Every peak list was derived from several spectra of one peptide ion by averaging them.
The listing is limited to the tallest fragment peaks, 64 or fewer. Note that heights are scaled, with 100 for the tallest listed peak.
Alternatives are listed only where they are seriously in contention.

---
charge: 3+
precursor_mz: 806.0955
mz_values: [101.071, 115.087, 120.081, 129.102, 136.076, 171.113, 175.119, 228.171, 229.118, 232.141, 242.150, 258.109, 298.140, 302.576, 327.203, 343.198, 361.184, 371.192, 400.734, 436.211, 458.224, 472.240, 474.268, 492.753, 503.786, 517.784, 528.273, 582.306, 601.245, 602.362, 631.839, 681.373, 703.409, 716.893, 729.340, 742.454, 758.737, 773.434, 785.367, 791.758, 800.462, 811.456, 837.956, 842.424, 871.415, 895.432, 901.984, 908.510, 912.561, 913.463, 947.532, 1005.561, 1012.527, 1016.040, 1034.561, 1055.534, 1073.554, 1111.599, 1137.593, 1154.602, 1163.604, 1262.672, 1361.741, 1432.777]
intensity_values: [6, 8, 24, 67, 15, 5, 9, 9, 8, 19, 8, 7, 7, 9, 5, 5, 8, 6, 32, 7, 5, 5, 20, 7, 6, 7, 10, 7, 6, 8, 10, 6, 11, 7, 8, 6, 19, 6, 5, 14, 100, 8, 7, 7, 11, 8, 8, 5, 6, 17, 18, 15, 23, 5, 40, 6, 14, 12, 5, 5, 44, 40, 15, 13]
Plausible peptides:
- (carb)-VKDDLQELAVVESFPTKIEGR 70%
- VK(carb)DDLQELAVVESFPTKIEGR 25%
Taxon: Escherichia coli
Fragment assignments, taking the likeliest candidate: 101.071: immonium Q; 115.087: a1; 120.081: immonium F; 171.113: int(AV); 175.119: y1; 229.118: int(DL); 232.141: y2; 242.150: int(LQ); 258.109: int(QE); 327.203: int(PTK); 361.184: y3; 371.192: int(LQE); 400.734: y7++; 436.211: b7++; 472.240: int(KDDL); 474.268: y4; 492.753: b8++; 517.784: y9++; 528.273: b9++; 582.306: y10++; 602.362: y5; 631.839: y11++; 681.373: y12++; 703.409: y6; 716.893: y13++; 758.737: y20+++; 773.434: y14++; 800.462: y7; 837.956: y15++; 871.415: b7; 901.984: y16++; 947.532: y8; 1016.040: y18++; 1034.561: y9; 1055.534: b9; 1073.554: y19++; 1137.593: y20++; 1154.602: b10; 1163.604: y10; 1262.672: y11; 1361.741: y12; 1432.777: y13

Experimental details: Sampled organism(s): Escherichia coli. Fragmentation was carried out by HCD.